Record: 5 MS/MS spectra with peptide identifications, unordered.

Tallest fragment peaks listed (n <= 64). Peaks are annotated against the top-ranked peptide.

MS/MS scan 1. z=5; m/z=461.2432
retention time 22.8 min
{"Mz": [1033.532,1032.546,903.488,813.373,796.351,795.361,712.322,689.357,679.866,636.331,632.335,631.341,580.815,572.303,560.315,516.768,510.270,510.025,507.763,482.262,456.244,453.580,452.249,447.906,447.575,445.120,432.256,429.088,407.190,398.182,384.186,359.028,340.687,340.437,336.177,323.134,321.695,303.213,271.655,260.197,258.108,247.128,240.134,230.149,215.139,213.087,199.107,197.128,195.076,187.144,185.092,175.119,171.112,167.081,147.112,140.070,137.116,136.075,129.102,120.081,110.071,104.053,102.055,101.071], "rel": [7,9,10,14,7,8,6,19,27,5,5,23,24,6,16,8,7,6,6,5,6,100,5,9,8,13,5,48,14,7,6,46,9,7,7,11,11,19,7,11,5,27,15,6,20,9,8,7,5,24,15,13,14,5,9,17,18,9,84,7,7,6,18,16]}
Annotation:
mz,ion
175.119,y1
303.213,y2
432.256,y3
560.315,y4
689.357,y5
903.488,y7
452.249,y7^2
516.768,y8^2
580.815,y9^2
631.341,y10^2
679.866,y11^2
453.580,y11^3
271.655,y4-18^2
336.177,y5-18^2
507.763,y8-18^2
572.303,y9-17^2
213.087,b2-18
712.322,b6-18
813.373,b7-18
407.190,b7-18^2
102.055,a1
456.244,int. PTKE
101.071,immonium Q
Likeliest peptide: ETQEKNTLPTKETIEQEKR
Estimated confidence: confident
From protein: Thymosin beta-10 (TMSB10, P63313)
Neutral mass: 2301.180 Da

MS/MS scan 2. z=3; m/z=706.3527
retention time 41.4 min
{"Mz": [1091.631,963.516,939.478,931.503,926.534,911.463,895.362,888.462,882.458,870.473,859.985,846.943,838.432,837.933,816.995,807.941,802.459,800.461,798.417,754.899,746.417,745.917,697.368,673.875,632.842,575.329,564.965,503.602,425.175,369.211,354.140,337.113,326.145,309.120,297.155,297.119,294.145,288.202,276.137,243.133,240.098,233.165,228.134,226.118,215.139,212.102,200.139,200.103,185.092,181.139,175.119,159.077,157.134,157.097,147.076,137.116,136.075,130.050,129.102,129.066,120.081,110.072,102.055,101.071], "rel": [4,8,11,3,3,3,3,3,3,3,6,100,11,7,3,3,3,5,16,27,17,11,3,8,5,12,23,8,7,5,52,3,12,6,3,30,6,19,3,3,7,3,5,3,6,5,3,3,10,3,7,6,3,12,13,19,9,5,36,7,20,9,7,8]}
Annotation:
mz,ion
175.119,y1
575.329,y10^2
632.842,y11^2
754.899,y13^2
798.417,y14^2
846.943,y15^2
882.458,y16^2
939.478,y18^2
240.098,b2
297.119,b3
354.140,b4
425.175,b5
697.368,y12-18^2
837.933,y15-18^2
838.432,y15-17^2
337.113,b4-17
212.102,a2
326.145,a4
129.066,int. GA
157.097,int. PS-28
159.077,int. GT
185.092,int. PS
226.118,int. GAP
101.071,immonium Q
120.081,immonium F
Likeliest peptide: [Gln->pyro-Glu]-QQGGAPSPFDRNFGTKISAR
Estimated confidence: probable
From protein: ATP-dependent 6-phosphofructokinase, platelet type (PFKP, Q01813)
Neutral mass: 2116.036 Da

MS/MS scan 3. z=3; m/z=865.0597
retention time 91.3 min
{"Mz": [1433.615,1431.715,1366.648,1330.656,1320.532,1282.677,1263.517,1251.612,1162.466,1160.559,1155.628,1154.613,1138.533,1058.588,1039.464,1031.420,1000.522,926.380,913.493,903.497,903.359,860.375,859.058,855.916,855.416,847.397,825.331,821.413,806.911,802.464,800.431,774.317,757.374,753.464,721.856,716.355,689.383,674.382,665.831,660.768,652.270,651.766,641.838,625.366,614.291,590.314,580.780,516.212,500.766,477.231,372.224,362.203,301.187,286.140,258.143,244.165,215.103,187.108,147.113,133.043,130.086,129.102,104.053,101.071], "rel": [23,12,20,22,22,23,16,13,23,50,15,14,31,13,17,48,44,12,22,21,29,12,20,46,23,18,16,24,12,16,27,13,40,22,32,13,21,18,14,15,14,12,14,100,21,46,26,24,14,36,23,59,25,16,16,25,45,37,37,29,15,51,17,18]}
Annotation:
mz,ion
147.113,y1
244.165,y2
301.187,y3
372.224,y4
625.366,y7
753.464,y8
913.493,y9
1000.522,y10
500.766,y10^2
1160.559,y11
580.780,y11^2
1330.656,y13
665.831,y13^2
1431.715,y14
716.355,y14^2
614.291,b6
774.317,b7
903.359,b8
1031.420,b9
516.212,b9^2
1162.466,b10
1263.517,b11
1320.532,b12
660.768,b12^2
1433.615,b13
129.102,y1-18
130.086,y1-17
651.766,b12-18^2
101.071,a2
859.058,p-18^3
104.053,immonium M
133.043,immonium C(cam)
652.270,b12-18^2+i
Likeliest peptide: GAVRDDC[Carbamidomethyl]EQMTGLC[Carbamidomethyl]SC[Carbamidomethyl]KPGVAGPK
Estimated confidence: confident
From protein: Agrin (AGRN, O00468)
Neutral mass: 2592.157 Da
Another precursor seems to contribute: DVAC[Carbamidomethyl]GANHTLVLDSQK/2 at m/z 864.43, with b2 215.103, b3 286.140, y3 362.203, y4 477.231, y5 590.314, y6 689.383, y7 802.464, b8 825.331, b9 926.380, b10 1039.464, b11 1138.533, y10 1154.613, b12 1251.612, y12 1282.677, b13 1366.648

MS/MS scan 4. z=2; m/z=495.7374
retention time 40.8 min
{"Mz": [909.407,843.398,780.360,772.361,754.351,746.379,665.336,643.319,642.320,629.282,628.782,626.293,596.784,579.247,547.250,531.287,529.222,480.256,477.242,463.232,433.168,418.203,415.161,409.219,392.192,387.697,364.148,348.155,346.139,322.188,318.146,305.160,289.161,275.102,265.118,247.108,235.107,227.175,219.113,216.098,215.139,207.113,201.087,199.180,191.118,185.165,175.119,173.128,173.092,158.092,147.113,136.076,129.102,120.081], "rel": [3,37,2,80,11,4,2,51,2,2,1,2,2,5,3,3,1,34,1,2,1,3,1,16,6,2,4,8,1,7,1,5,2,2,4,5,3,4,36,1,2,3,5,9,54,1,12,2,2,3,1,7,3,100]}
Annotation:
mz,ion
175.119,y1
322.188,y2
409.219,y3
480.256,y4
643.319,y5
772.361,y6
843.398,y7
219.113,b2
348.155,b3
158.092,y1-17
305.160,y2-17
392.192,y3-17
463.232,y4-17
626.293,y5-17
754.351,y6-18
191.118,a2
173.092,int. AE-28
201.087,int. AE
207.113,int. YA-28
235.107,int. YA
346.139,int. AEY-18
364.148,int. AEY
120.081,immonium F
136.076,immonium Y
Likeliest peptide: FAEYASFR
Estimated confidence: confident
From protein: Angiopoietin-related protein 2 (ANGPTL2, Q9UKU9)
Neutral mass: 989.460 Da

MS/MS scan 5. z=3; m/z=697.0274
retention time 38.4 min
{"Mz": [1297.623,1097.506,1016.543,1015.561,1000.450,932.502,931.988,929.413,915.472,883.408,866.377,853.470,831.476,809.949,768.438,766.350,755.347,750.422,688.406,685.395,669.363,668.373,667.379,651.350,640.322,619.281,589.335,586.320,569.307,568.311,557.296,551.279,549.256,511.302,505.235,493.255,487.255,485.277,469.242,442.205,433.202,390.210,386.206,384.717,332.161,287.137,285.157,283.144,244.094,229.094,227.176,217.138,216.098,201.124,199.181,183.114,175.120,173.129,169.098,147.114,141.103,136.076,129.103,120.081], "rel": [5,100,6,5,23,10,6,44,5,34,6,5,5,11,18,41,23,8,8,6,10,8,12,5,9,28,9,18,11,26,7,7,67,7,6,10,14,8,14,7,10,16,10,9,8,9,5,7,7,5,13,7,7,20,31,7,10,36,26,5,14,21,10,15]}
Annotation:
mz,ion
175.120,y1
390.210,y3
505.235,y4
619.281,y5
766.350,y6
929.413,y7
1000.450,y8
1097.506,y9
549.256,y9^2
1297.623,y11
1016.543,y18^2
169.098,b2-17
173.129,int. TV-28
183.114,int. TV-18
201.124,int. TV
216.098,int. SQ
332.161,int. PAY
120.081,immonium F
136.076,immonium Y
Likeliest peptide: GKVHSAVITVPAYFNDSQR
Estimated confidence: probable
From protein: Heat shock-related 70 kDa protein 2 (HSPA2, P54652)
Neutral mass: 2088.060 Da

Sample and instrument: organism=Homo sapiens. For these spectra the fragmentation method was HCD.